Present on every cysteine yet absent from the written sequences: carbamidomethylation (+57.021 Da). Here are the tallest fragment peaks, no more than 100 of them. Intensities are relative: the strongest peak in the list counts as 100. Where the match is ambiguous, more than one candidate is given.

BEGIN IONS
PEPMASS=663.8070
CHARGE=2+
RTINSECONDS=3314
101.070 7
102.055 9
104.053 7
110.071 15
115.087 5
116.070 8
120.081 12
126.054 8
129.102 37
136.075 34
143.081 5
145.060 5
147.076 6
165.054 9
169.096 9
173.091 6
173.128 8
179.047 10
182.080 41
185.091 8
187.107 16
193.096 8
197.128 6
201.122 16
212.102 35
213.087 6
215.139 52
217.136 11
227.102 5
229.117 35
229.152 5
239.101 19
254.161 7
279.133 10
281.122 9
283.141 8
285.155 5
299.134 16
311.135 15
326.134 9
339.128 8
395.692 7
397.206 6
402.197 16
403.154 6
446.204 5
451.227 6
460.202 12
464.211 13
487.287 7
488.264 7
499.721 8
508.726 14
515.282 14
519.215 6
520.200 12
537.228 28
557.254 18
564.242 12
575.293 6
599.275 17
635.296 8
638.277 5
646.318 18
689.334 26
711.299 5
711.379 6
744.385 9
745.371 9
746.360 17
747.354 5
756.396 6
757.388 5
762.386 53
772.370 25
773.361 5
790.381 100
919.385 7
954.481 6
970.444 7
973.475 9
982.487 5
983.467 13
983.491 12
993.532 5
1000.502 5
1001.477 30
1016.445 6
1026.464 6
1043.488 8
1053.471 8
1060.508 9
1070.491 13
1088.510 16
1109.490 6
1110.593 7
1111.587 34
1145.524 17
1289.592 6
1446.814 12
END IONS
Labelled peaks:
immonium F	120.081
immonium Y	136.075
y1	182.080
y2	239.101
b2	254.161
internal PNS-H2O	281.122
internal PNS	299.134
y3	326.134
b7^2	395.692
b4	488.264
y5-H2O	519.215
y5-NH3	520.200
y5	537.228
b5	575.293
y6	638.277
b6	689.334
a7	762.386
b7-H2O	772.370
b7-NH3	773.361
b7	790.381
b9-H2O	983.467
b9	1001.477
a10	1060.508
b10-H2O	1070.491
b10	1088.510
b11	1145.524
Suggested sequence: RPSFSNTPNSGY
Match confidence: very high, 99%
Also possible: nothing close
Precursor mass error: -0.4 ppm
Protein: Caprin-1 (Caprin1, Q60865)
Protein positions: 638-649
Species: Mus musculus
Precursor neutral mass: 1325.599 Da
Order taken from the database: R1-P2, S3-F4, P8-N9

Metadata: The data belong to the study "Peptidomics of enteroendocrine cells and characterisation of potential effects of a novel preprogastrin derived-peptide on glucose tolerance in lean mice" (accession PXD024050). Sampled organism(s): Mus musculus. Keep in mind that nobody digested this sample with a protease before measuring it. Data were collected on Q Exactive.